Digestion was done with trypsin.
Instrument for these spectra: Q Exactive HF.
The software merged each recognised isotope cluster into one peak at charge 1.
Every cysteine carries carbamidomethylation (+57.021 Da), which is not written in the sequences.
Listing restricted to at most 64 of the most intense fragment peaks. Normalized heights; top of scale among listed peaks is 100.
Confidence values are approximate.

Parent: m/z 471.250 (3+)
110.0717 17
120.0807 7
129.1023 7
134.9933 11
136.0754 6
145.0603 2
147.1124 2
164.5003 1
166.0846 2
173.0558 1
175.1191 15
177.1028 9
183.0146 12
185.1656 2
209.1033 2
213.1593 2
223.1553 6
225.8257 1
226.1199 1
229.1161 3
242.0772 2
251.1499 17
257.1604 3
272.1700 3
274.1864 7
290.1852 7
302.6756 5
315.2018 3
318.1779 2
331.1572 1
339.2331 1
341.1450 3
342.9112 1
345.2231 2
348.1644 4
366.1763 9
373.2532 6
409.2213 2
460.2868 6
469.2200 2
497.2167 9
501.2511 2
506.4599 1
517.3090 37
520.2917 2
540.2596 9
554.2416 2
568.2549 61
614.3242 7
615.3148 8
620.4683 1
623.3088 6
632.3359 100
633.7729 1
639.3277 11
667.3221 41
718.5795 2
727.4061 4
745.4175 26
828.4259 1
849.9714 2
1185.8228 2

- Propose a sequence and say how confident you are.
  1) HLDMAVLDGSVVR	firm

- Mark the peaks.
  175.12 y1 +R | 274.19 y2 +V | 373.25 y3 +V | 460.29 y4 +S | 517.31 y5 +G | 632.34 y6 +D | 745.42 y7 +L | 251.15 b2 +HL | 366.18 b3 +D | 497.22 b4 +M | 568.25 b5 +A | 667.32 b6 +V | 257.16 y2-NH3 | 614.32 y6-H2O | 615.31 y6-NH3 | 727.41 y7-H2O | 348.16 b3-H2O | 223.16 a2 | 469.22 a4 | 540.26 a5 | 639.33 a6 | 145.06 int. GS | 173.06 int. DG | 185.17 int. VL-CO | 213.16 int. VL | 229.12 int. LD | 110.07 H immonium